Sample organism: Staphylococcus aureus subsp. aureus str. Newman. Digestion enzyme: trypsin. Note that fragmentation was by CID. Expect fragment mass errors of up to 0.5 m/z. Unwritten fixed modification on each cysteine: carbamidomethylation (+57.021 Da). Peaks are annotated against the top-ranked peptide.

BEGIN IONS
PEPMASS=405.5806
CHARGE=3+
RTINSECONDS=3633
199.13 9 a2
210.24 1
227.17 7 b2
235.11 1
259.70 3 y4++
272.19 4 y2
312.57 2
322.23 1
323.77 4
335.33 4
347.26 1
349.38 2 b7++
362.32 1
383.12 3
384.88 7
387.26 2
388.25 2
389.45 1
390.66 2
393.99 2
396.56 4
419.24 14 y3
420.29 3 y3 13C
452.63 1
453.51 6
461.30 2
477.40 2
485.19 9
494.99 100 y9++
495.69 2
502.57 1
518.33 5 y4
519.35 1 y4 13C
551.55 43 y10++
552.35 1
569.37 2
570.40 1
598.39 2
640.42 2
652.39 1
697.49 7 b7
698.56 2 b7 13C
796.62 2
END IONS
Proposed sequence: ILGKGEVVFPR, firm, 99%
Share of listed intensity explained: 74%; Bonds covered: 5 of 10; Source protein: Methylenetetrahydrofolate--tRNA-(uracil-5-)-methyltransferase TrmFO (trmFO, A6QGF1); Position in protein: 363-373; Organism: Staphylococcus aureus; Residues the ladder does not order: G3-V7, P10-R11